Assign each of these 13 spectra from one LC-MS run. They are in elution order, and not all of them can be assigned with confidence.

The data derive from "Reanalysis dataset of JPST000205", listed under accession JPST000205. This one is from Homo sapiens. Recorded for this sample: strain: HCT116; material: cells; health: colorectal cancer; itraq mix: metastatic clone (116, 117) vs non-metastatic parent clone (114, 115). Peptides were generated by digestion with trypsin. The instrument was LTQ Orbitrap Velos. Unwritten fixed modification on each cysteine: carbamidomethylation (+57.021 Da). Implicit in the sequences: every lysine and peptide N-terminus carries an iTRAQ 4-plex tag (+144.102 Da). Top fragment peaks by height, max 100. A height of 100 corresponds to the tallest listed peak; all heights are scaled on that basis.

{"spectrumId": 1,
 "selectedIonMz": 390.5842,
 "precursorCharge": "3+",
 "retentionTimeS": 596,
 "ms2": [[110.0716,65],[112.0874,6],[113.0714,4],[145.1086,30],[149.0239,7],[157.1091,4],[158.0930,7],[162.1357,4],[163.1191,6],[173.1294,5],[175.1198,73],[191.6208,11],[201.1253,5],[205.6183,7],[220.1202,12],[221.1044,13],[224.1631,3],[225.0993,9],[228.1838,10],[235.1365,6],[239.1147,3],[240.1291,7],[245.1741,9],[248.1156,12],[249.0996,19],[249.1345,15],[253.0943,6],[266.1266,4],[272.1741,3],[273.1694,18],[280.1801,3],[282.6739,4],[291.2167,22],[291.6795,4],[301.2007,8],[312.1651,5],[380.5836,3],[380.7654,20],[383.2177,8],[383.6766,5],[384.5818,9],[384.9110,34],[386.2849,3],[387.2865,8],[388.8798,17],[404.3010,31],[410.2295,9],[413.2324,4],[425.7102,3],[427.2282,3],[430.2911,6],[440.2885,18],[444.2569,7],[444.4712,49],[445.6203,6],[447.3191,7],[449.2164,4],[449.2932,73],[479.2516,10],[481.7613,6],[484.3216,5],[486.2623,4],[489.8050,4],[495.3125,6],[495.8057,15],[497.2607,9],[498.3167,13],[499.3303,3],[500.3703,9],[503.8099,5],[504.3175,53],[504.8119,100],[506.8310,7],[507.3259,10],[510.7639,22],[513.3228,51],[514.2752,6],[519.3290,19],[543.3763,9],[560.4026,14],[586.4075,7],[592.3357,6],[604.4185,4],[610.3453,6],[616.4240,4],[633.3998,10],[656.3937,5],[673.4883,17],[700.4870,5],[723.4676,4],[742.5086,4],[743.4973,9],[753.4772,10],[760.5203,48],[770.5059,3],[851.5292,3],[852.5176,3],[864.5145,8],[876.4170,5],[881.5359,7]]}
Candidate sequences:
1) QHSLLKR 0.85
Labelled peaks:
y1 175.1198
y6 2+ 449.2932
H immonium 110.0716
y5 760.5203
p-NH3 3+ 384.9110
cleaved tag 145.1086
y5 2+ 380.7654
b1 273.1694
y6-H2O 2+ 440.2885
y4 673.4883
b3 2+ 249.1345
y3 560.4026
b6 2+ 498.3167
b3-H2O 479.2516
p-H2O 3+ 384.5818
y3-NH3 543.3763
a1 245.1741
internal-HS 225.0993
b3 497.2607
b2 410.2295
y5-NH3 743.4973
b2 2+ 205.6183
y1-NH3 158.0930
y2 447.3191
b3-H2O 2+ 240.1291
internal-SLLK 586.4075
y2-NH3 430.2911
b4-H2O 592.3357
b4 610.3453
R-NH3 immonium 112.0874
internal-SL-CO 173.1294
internal-SL 201.1253
y5-H2O 742.5086
b6-NH3 2+ 489.8050
y1-H2O 157.1091
y2 2+ 224.1631
internal-LK 386.2849

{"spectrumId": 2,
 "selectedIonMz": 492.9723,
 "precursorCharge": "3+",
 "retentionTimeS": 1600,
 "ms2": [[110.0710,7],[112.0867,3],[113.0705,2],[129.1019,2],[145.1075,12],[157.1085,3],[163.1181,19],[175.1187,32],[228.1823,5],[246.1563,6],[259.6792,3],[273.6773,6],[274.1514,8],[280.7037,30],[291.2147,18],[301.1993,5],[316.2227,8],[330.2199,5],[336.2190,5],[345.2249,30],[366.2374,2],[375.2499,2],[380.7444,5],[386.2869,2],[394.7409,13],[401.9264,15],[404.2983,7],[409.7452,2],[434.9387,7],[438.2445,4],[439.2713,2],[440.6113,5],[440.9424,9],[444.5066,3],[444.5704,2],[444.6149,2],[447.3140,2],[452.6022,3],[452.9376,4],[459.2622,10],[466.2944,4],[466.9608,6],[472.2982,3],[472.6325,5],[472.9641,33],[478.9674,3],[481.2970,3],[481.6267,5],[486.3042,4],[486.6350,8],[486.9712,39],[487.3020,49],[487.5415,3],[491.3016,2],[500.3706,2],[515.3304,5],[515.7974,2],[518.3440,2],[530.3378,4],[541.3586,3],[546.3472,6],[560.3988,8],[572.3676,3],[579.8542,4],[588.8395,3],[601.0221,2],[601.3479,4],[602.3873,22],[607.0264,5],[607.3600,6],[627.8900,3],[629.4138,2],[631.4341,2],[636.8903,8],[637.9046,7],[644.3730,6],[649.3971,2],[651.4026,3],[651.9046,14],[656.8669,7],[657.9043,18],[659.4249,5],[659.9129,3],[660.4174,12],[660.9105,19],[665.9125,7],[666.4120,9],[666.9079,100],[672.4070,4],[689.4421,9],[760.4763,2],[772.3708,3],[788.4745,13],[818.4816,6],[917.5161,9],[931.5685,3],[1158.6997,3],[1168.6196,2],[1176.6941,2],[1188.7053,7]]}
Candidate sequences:
1) EKLEELKR 0.99
Labelled peaks:
p-NH3 3+ 487.3020
p-H2O 3+ 486.9712
y1 175.1187
y3 2+ 280.7037
y4 2+ 345.2249
y7 2+ 602.3873
y7 3+ 401.9264
b7 2+ 651.9046
b4 2+ 394.7409
b4 788.4745
cleaved tag 145.1075
b5 2+ 459.2622
y4 689.4421
b5 917.5161
y3 560.3988
b1 274.1514
a1 246.1563
y5 818.4816
b2 2+ 273.6773
b2 546.3472
internal-KLEE 644.3730
b3 2+ 330.2199
internal-KLE 515.3304
y4-H2O 2+ 336.2190
y1-H2O 157.1085
R-NH3 immonium 112.0867
y6 931.5685
y2 447.3140
a4 760.4763
y5 2+ 409.7452
a3 631.4341
internal-KL 386.2869

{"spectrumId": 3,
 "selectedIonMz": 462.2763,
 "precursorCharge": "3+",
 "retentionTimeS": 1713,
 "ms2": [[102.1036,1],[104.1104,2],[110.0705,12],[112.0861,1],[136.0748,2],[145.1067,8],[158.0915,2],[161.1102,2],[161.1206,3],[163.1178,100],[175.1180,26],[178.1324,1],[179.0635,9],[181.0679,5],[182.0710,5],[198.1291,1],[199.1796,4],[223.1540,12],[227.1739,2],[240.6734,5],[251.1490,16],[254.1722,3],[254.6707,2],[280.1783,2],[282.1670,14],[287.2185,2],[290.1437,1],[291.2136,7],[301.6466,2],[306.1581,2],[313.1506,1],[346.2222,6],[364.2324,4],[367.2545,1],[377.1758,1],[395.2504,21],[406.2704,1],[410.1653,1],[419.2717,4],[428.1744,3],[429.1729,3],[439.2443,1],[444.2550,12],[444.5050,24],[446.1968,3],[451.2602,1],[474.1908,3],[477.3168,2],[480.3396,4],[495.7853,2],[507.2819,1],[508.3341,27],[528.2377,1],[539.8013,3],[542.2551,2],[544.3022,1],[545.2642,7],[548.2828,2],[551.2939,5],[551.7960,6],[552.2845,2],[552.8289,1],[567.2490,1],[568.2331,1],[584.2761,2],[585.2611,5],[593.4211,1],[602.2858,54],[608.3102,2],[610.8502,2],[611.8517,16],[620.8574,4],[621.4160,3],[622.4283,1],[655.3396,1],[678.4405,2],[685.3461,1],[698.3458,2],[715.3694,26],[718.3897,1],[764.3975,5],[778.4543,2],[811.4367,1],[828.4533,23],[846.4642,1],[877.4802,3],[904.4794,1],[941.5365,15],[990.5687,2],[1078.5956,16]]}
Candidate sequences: unknown

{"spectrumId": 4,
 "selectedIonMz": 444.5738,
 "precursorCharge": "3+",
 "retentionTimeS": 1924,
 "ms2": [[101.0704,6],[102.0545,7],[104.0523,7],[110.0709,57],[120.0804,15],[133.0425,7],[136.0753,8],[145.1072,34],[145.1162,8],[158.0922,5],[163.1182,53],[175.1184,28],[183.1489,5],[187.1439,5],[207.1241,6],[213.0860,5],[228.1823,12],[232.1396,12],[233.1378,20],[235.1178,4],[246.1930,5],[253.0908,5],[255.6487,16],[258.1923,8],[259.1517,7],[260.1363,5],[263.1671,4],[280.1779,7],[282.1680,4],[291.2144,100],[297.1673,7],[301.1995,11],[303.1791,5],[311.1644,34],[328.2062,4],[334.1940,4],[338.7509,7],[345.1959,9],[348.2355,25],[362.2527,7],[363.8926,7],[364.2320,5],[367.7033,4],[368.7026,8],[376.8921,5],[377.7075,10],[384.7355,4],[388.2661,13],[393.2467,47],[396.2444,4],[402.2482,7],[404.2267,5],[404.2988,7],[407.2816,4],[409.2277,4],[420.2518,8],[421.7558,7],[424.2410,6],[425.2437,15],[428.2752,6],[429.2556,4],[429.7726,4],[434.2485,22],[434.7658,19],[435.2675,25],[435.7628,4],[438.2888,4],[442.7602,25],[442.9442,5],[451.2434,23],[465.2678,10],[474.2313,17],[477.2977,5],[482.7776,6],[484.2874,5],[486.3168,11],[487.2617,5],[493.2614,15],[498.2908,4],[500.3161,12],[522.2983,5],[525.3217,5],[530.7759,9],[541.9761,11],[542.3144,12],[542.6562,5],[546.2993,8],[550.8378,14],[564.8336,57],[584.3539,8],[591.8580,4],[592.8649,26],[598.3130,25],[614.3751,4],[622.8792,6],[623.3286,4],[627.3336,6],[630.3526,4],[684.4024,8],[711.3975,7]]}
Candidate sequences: not identified

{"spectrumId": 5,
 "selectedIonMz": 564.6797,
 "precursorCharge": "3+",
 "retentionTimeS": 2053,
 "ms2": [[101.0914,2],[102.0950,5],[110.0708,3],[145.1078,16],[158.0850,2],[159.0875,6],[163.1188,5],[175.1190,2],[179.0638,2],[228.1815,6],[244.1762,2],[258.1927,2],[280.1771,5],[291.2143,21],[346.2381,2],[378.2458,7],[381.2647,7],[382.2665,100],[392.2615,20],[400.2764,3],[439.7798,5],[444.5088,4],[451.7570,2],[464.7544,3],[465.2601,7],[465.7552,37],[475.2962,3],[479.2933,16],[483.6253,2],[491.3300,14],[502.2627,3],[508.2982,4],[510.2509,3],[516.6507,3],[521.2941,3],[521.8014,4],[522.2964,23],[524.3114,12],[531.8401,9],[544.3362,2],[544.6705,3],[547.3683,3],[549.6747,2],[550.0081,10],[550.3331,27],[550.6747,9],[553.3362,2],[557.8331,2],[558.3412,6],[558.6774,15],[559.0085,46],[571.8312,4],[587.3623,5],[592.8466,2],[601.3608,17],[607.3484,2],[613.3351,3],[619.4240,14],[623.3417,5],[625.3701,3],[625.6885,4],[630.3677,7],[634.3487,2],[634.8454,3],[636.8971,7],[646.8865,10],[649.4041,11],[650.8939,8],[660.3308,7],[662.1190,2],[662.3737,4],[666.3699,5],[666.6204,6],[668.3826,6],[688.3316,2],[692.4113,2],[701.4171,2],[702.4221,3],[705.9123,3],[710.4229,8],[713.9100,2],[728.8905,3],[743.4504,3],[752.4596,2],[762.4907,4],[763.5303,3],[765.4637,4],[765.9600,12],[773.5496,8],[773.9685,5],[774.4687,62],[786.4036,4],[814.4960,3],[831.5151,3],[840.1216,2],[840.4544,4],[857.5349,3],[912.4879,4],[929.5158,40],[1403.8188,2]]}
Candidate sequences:
1) VRTELADKVTK 0.90
Labelled peaks:
y4 2+ 382.2665
p-NH3 3+ 559.0085
b7 929.5158
y1 291.2143
y2 392.2615
b8 2+ 601.3608
cleaved tag 145.1078
p-H2O 3+ 558.6774
y3 491.3300
y9 2+ 646.8865
y7 2+ 531.8401
b9 2+ 650.8939
b7 2+ 465.2601
b4 630.3677
internal-ADKV 558.3412
y8-H2O 2+ 587.3623
y5 2+ 439.7798
b7-NH3 912.4879
b2 400.2764
y4 763.5303
y6 2+ 475.2962
b6 814.4960
b4-NH3 613.3351
b5 743.4504
b10-H2O 2+ 692.4113
b8-NH3 2+ 592.8466
b10 2+ 701.4171
y10 3+ 483.6253
b1 244.1762

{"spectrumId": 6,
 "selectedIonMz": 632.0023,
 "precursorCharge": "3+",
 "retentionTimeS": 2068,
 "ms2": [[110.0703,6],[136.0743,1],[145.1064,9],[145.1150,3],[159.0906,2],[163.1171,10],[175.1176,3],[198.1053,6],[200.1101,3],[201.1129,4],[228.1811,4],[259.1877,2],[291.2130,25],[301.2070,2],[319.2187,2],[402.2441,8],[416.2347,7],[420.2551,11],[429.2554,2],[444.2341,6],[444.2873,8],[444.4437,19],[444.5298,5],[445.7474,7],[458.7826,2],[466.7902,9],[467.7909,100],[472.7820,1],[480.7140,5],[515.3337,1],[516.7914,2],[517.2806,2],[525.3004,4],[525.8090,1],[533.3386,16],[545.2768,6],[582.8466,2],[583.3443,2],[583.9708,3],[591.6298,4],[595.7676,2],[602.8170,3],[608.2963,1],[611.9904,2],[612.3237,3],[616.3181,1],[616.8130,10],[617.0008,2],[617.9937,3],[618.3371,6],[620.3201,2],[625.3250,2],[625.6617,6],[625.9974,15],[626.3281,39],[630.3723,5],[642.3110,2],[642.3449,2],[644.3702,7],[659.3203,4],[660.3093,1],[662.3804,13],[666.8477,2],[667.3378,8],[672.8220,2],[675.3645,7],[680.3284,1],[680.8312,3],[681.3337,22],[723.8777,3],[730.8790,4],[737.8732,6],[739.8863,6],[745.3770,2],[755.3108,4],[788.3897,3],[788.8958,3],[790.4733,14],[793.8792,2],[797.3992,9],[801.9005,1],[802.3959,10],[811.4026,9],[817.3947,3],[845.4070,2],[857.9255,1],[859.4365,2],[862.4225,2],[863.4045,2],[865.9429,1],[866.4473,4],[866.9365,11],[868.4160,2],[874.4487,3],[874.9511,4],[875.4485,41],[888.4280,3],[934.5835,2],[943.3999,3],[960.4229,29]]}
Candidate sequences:
1) RDENWDKEIEK 0.95
Labelled peaks:
y5 2+ 467.7909
p-NH3 3+ 626.3281
b6 960.4229
y1 291.2130
b8 2+ 681.3337
y3 533.3386
p-H2O 3+ 625.9974
y4 662.3804
y2 420.2551
b10 2+ 802.3959
b7 2+ 616.8130
cleaved tag 145.1064
y10 2+ 797.3992
y2-H2O 402.2441
b2 416.2347
y4-H2O 644.3702
y8 2+ 675.3645
b3 545.2768
y7 2+ 618.3371
y9 2+ 739.8863
b9 2+ 737.8732
b6 2+ 480.7140
b4 659.3203
y6 2+ 525.3004
y9-H2O 2+ 730.8790
b2-NH3 2+ 200.1101
y10-H2O 2+ isotope 788.8958
b6-NH3 943.3999
y10-H2O 2+ 788.3897
b8-NH3 2+ 672.8220
y5 934.5835
a3 517.2806
W immonium 159.0906
y5-H2O 2+ 458.7826
b10-NH3 2+ 793.8792
y6-NH3 2+ 516.7914
y8-NH3 2+ 666.8477
b1 301.2070
y3-H2O 515.3337
y6 2+ isotope 525.8090
b7-NH3 2+ 608.2963

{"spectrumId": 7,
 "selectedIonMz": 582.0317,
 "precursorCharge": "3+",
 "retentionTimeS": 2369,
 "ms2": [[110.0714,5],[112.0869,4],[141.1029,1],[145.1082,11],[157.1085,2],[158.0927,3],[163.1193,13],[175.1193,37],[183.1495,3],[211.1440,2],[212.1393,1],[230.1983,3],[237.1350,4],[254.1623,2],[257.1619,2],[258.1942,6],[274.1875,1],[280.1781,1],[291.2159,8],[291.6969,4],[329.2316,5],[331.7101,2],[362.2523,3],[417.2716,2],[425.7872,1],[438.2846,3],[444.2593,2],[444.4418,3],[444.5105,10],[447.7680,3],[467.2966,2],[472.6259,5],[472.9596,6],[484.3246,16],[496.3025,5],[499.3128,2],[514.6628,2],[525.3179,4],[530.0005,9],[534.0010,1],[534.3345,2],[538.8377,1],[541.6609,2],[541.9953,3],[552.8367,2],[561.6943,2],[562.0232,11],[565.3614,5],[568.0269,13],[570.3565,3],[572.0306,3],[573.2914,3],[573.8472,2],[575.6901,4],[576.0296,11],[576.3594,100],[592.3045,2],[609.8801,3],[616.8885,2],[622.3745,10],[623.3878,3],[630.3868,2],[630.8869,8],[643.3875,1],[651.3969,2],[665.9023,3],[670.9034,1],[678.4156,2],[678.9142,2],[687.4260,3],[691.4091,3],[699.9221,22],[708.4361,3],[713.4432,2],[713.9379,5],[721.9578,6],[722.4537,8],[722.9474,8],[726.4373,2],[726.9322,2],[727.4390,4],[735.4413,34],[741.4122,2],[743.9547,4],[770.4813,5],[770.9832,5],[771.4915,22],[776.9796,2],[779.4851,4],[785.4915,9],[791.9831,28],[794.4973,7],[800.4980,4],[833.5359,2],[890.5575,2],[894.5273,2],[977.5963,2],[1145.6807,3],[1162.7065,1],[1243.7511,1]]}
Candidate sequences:
1) IAPRPASGPIRPIVR 0.90
Labelled peaks:
p-NH3 3+ 576.3594
y1 175.1193
y14-NH3 2+ 735.4413
y13-NH3 2+ 699.9221
y4 484.3246
cleaved tag 145.1082
p-H2O 3+ 576.0296
b11-NH3 2+ 622.3745
b14 2+ 785.4915
b11 2+ 630.8869
b1 258.1942
y13 3+ isotope 472.9596
y13 3+ 472.6259
b4-NH3 565.3614
y14 3+ 496.3025
b2 329.2316
y14 2+ 743.9547
b13-NH3 2+ 727.4390
b4 2+ 291.6969
R-NH3 immonium 112.0869
a1 230.1983
internal-PI-CO 183.1495
b8 2+ 447.7680
y13 2+ 708.4361
y1-NH3 158.0927
y11-NH3 1145.6807
y7-NH3 833.5359
y1-H2O 157.1085
y7-NH3 2+ 417.2716
b10 2+ 552.8367
b5-NH3 2+ 331.7101
y8-NH3 890.5575
y4-NH3 467.2966
internal-PR 254.1623
y12-NH3 2+ 651.3969
b8 894.5273
y2-NH3 257.1619
internal-PI 211.1440
y9-NH3 977.5963
b14-NH3 2+ 776.9796
b12-NH3 2+ 670.9034
y7 2+ 425.7872
b11-NH3 1243.7511
y2 274.1875
y11 1162.7065

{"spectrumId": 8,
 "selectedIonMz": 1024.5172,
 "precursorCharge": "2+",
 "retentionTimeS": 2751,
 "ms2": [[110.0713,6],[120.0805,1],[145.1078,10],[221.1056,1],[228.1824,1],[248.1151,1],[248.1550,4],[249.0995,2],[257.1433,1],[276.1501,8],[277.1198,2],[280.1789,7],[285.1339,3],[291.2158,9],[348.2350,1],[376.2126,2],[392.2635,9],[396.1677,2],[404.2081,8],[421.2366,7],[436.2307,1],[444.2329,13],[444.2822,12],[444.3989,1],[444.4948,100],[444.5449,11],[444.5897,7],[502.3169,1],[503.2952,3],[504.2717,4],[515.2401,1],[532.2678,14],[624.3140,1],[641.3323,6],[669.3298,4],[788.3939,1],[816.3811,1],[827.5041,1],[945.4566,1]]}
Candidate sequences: unknown

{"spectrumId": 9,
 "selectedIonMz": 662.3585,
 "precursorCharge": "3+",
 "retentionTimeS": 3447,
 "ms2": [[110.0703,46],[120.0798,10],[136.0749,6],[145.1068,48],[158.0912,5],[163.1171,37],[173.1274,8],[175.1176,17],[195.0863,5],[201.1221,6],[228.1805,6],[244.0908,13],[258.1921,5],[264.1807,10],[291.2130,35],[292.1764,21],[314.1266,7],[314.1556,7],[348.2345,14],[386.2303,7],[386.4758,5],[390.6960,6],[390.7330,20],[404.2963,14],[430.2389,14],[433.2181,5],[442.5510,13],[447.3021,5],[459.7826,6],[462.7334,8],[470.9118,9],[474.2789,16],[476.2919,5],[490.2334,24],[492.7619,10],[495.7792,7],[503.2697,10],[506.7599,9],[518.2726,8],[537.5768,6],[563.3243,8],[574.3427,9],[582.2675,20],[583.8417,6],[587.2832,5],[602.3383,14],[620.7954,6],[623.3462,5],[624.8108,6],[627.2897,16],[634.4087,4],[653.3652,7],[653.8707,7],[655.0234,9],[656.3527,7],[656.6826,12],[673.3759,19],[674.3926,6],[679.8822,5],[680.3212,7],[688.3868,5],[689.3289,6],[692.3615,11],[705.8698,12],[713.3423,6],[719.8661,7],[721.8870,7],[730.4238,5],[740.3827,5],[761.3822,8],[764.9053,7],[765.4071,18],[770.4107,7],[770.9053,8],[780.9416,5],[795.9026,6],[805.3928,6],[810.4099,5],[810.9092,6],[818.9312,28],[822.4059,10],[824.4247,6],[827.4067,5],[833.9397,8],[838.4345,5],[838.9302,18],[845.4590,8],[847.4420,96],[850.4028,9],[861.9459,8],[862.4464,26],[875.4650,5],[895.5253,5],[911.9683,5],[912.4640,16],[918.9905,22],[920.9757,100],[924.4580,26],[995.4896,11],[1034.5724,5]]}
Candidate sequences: unidentified

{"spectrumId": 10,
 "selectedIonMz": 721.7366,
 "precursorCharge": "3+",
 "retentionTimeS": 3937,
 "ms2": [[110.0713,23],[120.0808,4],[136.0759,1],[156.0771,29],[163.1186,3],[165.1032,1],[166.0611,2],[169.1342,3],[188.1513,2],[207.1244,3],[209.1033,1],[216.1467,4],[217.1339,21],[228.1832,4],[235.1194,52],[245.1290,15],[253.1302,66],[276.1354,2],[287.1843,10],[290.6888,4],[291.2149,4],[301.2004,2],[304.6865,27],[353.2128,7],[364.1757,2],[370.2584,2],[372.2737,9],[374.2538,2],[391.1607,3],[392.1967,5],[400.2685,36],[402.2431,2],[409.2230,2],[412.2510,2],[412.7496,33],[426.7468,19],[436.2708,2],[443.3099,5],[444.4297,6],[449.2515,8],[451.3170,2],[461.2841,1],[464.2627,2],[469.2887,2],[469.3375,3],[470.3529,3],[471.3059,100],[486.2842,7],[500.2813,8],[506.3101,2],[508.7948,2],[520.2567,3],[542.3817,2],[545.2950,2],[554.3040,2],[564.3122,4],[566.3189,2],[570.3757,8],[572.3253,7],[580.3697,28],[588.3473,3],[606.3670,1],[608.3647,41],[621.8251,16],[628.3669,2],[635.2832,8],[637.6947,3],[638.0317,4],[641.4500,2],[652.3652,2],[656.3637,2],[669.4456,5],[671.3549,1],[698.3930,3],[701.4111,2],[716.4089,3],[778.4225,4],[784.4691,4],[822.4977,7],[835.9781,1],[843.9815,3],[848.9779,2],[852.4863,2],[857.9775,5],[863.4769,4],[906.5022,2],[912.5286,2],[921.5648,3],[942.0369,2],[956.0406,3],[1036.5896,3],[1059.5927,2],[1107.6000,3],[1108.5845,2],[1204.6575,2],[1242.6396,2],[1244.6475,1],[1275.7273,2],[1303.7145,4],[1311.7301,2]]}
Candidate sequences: none found

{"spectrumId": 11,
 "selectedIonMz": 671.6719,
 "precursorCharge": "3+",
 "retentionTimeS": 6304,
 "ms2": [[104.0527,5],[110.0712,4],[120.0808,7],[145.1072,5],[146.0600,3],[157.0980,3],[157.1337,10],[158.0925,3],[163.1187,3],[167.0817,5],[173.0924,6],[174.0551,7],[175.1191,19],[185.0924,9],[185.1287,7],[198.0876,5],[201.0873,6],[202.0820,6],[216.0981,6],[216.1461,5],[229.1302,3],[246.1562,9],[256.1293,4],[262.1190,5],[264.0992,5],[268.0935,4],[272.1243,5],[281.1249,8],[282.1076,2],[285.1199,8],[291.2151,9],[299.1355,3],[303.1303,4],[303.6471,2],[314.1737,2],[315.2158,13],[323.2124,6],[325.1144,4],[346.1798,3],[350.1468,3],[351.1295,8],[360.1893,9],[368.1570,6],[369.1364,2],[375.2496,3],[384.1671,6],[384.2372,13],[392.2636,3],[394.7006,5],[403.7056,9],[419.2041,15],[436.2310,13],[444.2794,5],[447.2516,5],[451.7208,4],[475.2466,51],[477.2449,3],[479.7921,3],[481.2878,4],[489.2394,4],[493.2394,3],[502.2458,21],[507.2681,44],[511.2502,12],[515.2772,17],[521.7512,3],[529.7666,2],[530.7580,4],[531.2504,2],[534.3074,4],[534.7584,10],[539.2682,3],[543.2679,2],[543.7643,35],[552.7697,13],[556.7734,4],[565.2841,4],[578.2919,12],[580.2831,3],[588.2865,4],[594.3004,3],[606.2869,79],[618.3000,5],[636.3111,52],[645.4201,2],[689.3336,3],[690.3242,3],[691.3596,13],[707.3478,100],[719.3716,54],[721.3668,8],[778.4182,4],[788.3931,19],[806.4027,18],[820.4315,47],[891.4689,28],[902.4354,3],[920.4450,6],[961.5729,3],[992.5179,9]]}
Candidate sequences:
1) SWLTSSWNFNFPNIR 0.35
Labelled peaks:
b5 719.3716
y14 2+ 891.4689
b6-H2O 788.3931
y1 175.1191
b6 806.4027
y3-H2O 384.2372
y11 2+ 691.3596
y8 2+ 511.2502
b7 992.5179
F immonium 120.0808
cleaved tag 145.1072
a6 778.4182
y4-H2O 481.2878
y1-NH3 158.0925

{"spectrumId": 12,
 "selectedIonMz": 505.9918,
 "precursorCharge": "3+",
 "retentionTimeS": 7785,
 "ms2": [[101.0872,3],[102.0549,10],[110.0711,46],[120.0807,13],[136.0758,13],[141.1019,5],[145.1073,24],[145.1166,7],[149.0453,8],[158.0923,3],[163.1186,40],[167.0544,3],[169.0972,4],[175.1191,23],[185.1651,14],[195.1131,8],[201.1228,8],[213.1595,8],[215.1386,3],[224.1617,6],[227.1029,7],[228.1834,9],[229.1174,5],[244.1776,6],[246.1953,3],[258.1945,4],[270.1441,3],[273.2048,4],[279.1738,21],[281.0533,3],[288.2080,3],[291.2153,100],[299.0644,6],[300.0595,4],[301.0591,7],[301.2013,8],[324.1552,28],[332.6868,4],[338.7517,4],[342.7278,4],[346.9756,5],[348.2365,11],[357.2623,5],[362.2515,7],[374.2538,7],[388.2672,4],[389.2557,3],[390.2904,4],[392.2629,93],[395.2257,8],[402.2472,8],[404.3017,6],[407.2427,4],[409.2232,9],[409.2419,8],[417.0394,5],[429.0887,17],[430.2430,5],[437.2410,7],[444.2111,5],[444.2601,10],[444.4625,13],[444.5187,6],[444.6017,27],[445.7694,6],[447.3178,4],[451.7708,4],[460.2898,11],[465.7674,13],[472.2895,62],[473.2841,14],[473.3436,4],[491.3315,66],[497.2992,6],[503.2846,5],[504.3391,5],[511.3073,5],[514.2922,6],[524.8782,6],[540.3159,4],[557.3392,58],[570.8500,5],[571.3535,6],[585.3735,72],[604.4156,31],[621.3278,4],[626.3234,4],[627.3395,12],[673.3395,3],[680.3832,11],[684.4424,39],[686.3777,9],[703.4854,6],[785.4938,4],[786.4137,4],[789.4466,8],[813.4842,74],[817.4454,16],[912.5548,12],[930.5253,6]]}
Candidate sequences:
1) VLDLVEVLVTK 0.99
Labelled peaks:
y1 291.2153
y2 392.2629
b6 813.4842
b4 585.3735
y3 491.3315
b3 472.2895
b5 684.4424
y4 604.4156
cleaved tag 145.1073
internal-LV-CO 185.1651
b7 912.5548
E immonium 102.0549
internal-VT 201.1228
internal-LV 213.1595
y2-H2O 374.2538
y9-H2O 2+ 571.3535
y5 703.4854
b1 244.1776
internal-LD 229.1174
b2 357.2623
y1-H2O 273.2048
a6 785.4938

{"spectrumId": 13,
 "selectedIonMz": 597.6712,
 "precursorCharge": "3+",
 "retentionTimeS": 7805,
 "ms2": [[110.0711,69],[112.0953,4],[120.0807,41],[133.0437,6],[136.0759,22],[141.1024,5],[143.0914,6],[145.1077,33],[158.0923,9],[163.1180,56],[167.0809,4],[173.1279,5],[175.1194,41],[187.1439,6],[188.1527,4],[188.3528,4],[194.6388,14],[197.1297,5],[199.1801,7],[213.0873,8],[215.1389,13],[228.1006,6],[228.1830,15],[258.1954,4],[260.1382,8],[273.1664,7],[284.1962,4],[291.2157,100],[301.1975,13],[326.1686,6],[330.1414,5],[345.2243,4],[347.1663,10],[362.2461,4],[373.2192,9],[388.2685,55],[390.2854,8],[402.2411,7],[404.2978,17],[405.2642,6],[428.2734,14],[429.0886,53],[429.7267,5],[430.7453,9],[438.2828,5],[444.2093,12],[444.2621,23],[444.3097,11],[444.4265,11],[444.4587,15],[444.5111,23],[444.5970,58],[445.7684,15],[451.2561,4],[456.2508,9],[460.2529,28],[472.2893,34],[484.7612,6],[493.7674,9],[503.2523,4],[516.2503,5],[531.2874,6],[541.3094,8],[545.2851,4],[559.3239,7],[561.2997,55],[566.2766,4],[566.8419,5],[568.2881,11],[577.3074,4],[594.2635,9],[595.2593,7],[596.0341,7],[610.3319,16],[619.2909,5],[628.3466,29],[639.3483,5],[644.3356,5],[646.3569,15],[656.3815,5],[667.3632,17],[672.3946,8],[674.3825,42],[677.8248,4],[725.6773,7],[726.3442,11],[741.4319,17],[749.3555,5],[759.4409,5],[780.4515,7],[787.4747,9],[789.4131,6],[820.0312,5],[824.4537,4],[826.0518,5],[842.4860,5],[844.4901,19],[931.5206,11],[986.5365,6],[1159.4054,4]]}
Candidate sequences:
1) DLVSSLTSGLLTIGDR 0.99
Labelled peaks:
y5 561.2997
y6 674.3825
y1 175.1194
b3 472.2893
cleaved tag 145.1077
b5-H2O 628.3466
y4 460.2529
y8 844.4901
b6-H2O 741.4319
b5 646.3569
y9 931.5206
y3 347.1663
y7 787.4747
b2 373.2192
y1-NH3 158.0923
b4-H2O 541.3094
b1 260.1382
b4 559.3239
b9-H2O 986.5365
y6-H2O 656.3815
b6 759.4409
y3-NH3 330.1414
b7-H2O 842.4860
a2 345.2243
internal-GLL 284.1962